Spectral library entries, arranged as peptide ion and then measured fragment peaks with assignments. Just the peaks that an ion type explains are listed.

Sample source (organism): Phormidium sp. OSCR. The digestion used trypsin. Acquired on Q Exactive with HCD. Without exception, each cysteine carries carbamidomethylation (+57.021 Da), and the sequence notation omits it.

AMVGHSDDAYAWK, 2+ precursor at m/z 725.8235
110.071/0.30 [immonium H] 129.102/0.42 [y1-H2O] 130.086/0.39 [y1-NH3]
136.075/0.38 [immonium Y] 147.112/0.55 [y1] 159.091/1.00 [immonium W]
175.090/0.44 [a2] 195.087/0.14 [int GH] 203.084/0.58 [b2]
316.161/0.15 [y2-NH3] 333.192/0.53 [y2] 404.230/0.25 [y3]
468.236/0.19 [a5] 496.229/0.15 [b5] 546.738/0.32 [y9^2]
575.252/0.25 [y10^2] 624.784/0.13 [y11^2] 638.327/0.11 [y5]
716.807/0.17 [parent-H2O^2] 813.313/0.12 [b8] 868.381/0.06 [y7]
884.352/0.15 [b9] 955.409/0.51 [y8] 1047.422/0.26 [b10]
1092.464/0.12 [y9] 1118.459/0.43 [b11] 1149.503/0.30 [y10]
1248.545/0.16 [y11]
Probability: 99%

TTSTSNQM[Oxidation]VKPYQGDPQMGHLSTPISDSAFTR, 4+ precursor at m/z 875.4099
272.124/0.35 [b3-H2O] 373.172/0.14 [b4-H2O] 423.233/0.09 [y3]
497.254/0.09 [y9^2] 561.230/0.29 [int PYQGD] 581.304/0.47 [y5]
664.320/0.08 [int PQMGHL] 696.332/0.13 [y6] 783.360/0.43 [y7]
810.389/0.08 [y15^2] 896.441/0.08 [y8] 922.949/0.74 [y17^2]
993.498/1.00 [y9] 1007.808/0.07 [y27^3] 1008.969/0.10 [y19^2]
1036.823/0.15 [y28^3] 1064.498/0.08 [y20-NH3^2] 1070.499/0.11 [y29^3]
1094.537/0.35 [y10] 1099.515/0.26 [y30^3] 1181.576/0.79 [y11]
1294.663/0.40 [y12] 1488.739/0.11 [y14]
Probability: 90%
Also possible: TTSTSNQMVKPYQGDPQM[Oxidation]GHLSTPISDSAFTR (5%)

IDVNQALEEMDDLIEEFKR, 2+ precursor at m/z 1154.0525
175.118/0.66 [y1] 229.116/0.24 [b2] 243.107/0.22 [int NQ]
314.143/0.19 [int NQA] 442.230/0.18 [b4] 450.281/0.25 [y3]
570.284/0.20 [b5] 579.328/0.24 [y4] 624.290/0.25 [b6-NH3]
641.323/0.34 [b6] 708.365/0.42 [y5] 821.448/0.20 [y6]
934.533/0.31 [y7] 990.464/0.19 [y16^2] 1049.563/0.37 [y8]
1145.541/0.24 [parent-NH3^2] 1164.580/0.35 [y9] 1295.616/0.53 [y10]
1424.662/0.68 [y11] 1535.695/0.21 [y12-H2O] 1553.705/1.00 [y12]
1666.789/0.94 [y13] 1737.821/0.83 [y14]
Probability: 90%

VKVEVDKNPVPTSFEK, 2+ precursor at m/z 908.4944
129.102/0.34 [y1-H2O] 147.113/0.06 [y1] 228.170/0.19 [b2]
229.118/0.06 [int VE] 258.145/0.07 [y2-H2O] 276.155/0.08 [y2]
327.239/0.12 [b3] 328.187/0.04 [int VEV] 385.207/0.12 [int VPTS]
423.223/0.11 [y3] 456.281/0.12 [b4] 510.258/0.10 [y4]
555.348/0.09 [b5] 562.251/0.07 [int PTSFE] 611.305/0.04 [y5]
670.376/0.21 [b6] 690.344/0.09 [y6-H2O] 708.355/1.00 [y6]
745.378/0.07 [y13^2] 794.913/0.16 [y14^2] 798.472/0.15 [b7]
807.426/0.04 [y7] 835.442/0.05 [b15^2] 858.962/0.05 [y15^2]
894.502/0.19 [b8-H2O] 899.490/0.10 [parent-H2O^2] 904.476/0.45 [y8]
912.516/0.14 [b8] 1001.497/0.04 [y9-NH3] 1018.518/0.26 [y9]
1108.635/0.45 [b10] 1146.614/0.18 [y10] 1261.637/0.26 [y11]
1360.708/0.18 [y12] 1489.756/0.14 [y13] 1540.827/0.04 [b14]
1588.817/0.10 [y14]
Probability: 99%

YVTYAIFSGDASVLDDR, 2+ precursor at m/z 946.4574
136.076/0.30 [immonium Y] 175.119/0.25 [y1] 235.108/0.10 [int YA]
235.144/0.32 [a2] 237.123/0.14 [int TY-CO] 263.139/0.27 [b2]
265.118/0.17 [int TY] 290.146/0.44 [y2] 318.143/0.06 [int TYA-H2O]
336.155/0.36 [int TYA] 346.176/0.30 [b3-H2O] 348.192/0.09 [int YAI]
364.187/0.23 [b3] 405.172/0.09 [y3] 435.224/0.11 [int VTYA]
449.239/0.07 [int TYAI] 509.240/0.08 [b4-H2O] 518.257/0.12 [y4]
570.292/0.07 [a5] 580.277/0.13 [b5-H2O] 598.287/0.16 [b5]
617.326/0.06 [y5] 693.360/0.07 [b6-H2O] 704.357/0.11 [y6]
775.394/0.31 [y7] 890.419/0.09 [y8] 1034.474/0.60 [y10]
1163.533/0.05 [y11-H2O] 1181.543/1.00 [y11] 1294.627/0.48 [y12]
1365.664/0.28 [y13] 1528.728/0.11 [y14] 1629.772/0.10 [y15]
Probability: 99%